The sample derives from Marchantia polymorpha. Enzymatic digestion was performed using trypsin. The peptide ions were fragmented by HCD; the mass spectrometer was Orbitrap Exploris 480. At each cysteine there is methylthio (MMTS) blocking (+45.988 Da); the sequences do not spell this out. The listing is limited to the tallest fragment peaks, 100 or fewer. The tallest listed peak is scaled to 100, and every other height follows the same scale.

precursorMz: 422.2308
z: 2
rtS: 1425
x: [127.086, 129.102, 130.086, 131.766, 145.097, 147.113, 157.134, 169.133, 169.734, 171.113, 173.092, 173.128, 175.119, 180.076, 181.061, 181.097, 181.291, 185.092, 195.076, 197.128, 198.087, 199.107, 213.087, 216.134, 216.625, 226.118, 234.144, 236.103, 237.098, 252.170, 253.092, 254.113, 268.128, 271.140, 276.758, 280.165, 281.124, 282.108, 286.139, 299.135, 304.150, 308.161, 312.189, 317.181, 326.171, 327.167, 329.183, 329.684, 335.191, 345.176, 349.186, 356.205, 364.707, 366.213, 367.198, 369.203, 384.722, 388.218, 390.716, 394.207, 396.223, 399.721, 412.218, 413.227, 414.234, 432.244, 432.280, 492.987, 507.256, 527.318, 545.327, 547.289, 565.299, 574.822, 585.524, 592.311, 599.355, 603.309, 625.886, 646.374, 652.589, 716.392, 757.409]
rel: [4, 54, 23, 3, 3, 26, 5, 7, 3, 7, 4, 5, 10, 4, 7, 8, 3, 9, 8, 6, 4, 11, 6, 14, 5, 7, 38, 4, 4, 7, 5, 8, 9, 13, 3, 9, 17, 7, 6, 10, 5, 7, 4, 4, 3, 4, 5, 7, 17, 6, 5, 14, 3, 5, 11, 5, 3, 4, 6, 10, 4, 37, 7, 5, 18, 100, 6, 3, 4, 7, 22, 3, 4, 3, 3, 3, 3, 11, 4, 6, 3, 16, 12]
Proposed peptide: NT[Dehydrated]TLPTSK
Conf.: 0.90
Modifications: dehydration on T2
Chemical formula: C36H62N10O13
Monoisotopic mass: 842.4498 Da
Precursor mass error: -3.2 ppm
Bonds covered: 6 of 7
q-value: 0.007
Observed mass: 842.447 Da
Residues the ladder does not order: N1-T2
Interpreted peaks:
mz,ion
129.102,y(1)-18
130.086,y(1)-17
147.113,y(1)
171.113,internal-PT-28
180.076,b(2)-18
181.061,b(2)-17
181.097,internal-PT-18
185.092,internal-T[Dehydrated]T
198.087,b(2)
199.107,internal-PT
216.134,y(2)-18
216.625,y(4)^2+
234.144,y(2)
268.128,internal-PTS-18
271.140,a(3)
281.124,b(3)-18
282.108,b(3)-17
286.139,internal-PTS
299.135,b(3)
312.189,internal-TLP
317.181,y(3)-18
335.191,y(3)
356.205,y(7)-18^2+
394.207,b(4)-18
412.218,b(4)
413.227,prec-18^2+
414.234,y(4)-18
432.244,y(4)
527.318,y(5)-18
545.327,y(5)
592.311,b(6)-18
646.374,y(6)